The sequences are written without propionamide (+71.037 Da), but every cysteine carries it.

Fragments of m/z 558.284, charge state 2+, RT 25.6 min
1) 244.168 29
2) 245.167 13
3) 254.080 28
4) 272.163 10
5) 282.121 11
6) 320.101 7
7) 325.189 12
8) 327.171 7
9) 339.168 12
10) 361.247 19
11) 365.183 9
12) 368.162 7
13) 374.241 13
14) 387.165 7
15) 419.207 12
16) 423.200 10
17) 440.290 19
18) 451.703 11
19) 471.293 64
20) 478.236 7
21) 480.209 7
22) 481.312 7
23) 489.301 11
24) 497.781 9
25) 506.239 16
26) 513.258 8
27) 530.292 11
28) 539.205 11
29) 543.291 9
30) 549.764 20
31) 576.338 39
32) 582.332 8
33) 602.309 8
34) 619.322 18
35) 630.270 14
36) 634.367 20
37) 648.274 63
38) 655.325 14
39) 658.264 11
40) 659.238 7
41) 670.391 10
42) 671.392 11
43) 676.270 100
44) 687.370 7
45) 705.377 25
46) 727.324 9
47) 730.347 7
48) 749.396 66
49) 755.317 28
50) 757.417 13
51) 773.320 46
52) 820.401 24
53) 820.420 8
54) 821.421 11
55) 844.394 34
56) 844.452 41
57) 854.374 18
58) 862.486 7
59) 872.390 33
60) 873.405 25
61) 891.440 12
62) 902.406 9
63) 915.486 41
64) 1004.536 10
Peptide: (-18.01)-ELADESQTLK, fairly confident
Modified residues: cyclisation to pyroglutamate on the N-terminus; Elemental formula: C47H78N12O19; Intensity explained: 22%; Cleavages seen: 7 of 9; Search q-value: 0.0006; Protein match: NSFL1 cofactor p47 (NSFL1C, Q9UNZ2); Position in protein: 347-356; Protein's organism: Homo sapiens
Fragment ions: 361.247 [y3], 471.293 [y4-H2O], 489.301 [y4], 549.764 [parent-NH3^2], 576.338 [y5], 687.370 [y6-H2O], 705.377 [y6], 727.324 [a7], 755.317 [b7], 820.401 [y7], 891.440 [y8], 1004.536 [y9]

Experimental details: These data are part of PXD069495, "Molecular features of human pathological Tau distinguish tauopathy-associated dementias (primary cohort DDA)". The sample material stems from Homo sapiens. Conditions of this sample: material: cerebral cortex; clinical group: chronic traumatic encephalopathy; extract: sarkosyl-insoluble fraction. Peptides were produced with trypsin as the protease. For these measurements the instrument was timsTOF Pro.